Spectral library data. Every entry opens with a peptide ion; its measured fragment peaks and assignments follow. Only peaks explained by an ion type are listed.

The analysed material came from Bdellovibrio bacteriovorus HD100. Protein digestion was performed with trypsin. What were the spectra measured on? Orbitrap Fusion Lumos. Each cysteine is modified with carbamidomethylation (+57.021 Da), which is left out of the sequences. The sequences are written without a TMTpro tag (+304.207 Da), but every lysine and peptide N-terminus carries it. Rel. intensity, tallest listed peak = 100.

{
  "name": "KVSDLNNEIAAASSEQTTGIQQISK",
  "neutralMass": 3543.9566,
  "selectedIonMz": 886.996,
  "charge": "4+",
  "mz_values": [257.124, 445.274, 451.320, 519.826, 538.352, 633.386, 651.436, 690.412, 754.931, 762.469, 779.494, 811.474, 846.992, 882.511, 907.552, 918.029, 952.539, 961.545, 1020.642, 1038.643, 1060.576, 1061.079, 1069.581, 1077.657, 1178.702],
  "intensity_values": [6, 11, 29, 14, 100, 14, 52, 15, 89, 10, 24, 66, 72, 49, 27, 41, 6, 16, 5, 5, 8, 12, 8, 9, 5],
  "label": ["QQ internal", "y5-H2O++", "y1", "b4++", "y2", "b6++", "y3", "b7++", "b8++", "y4-NH3", "y4", "b9++", "b10++", "b11++", "y5", "b12++", "b13-H2O++", "b13++", "y6", "b4", "b15-H2O++", "b15-H2O++ M+1", "b15++", "y7", "y8"]
}
Confidence: 0.99

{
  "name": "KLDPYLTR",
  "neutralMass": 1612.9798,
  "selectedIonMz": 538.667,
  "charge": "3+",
  "mz_values": [233.128, 259.140, 261.123, 305.214, 369.261, 372.223, 374.207, 483.317, 531.842, 613.377, 631.355, 632.338, 649.365, 669.918, 877.480],
  "intensity_values": [2, 2, 3, 1, 2, 1, 3, 30, 3, 5, 2, 3, 100, 1, 2],
  "label": ["PY-CO internal", "y2-NH3", "PY internal", "cleaved tag", "b1++", "y3-NH3", "PYL internal", "b3++", "b4++", "b5++", "y5-H2O", "y5-NH3", "y5", "b6++", "y7"]
}
Confidence: 0.99

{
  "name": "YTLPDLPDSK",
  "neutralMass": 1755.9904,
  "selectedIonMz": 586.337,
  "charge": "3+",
  "mz_values": [185.091, 213.086, 300.118, 305.214, 326.171, 366.715, 375.720, 432.262, 440.284, 451.320, 468.280, 538.353, 551.316, 569.326, 635.369, 653.380, 654.422, 664.400, 682.410, 732.424, 750.434, 894.489, 978.542, 979.576, 1007.575],
  "intensity_values": [18, 55, 5, 9, 7, 16, 55, 4, 6, 28, 24, 66, 16, 59, 11, 66, 13, 17, 71, 5, 71, 100, 3, 4, 12],
  "label": ["PD-CO internal", "PD internal", "PDS internal", "cleaved tag", "LPD internal", "y4-H2O++", "y4++", "y5++", "a1", "y1", "b1", "y2", "b2-H2O", "b2", "y3-H2O", "y3", "a3", "b3-H2O", "b3", "y4-H2O", "y4", "b5", "y6", "a6", "b6"]
}
Confidence: 0.99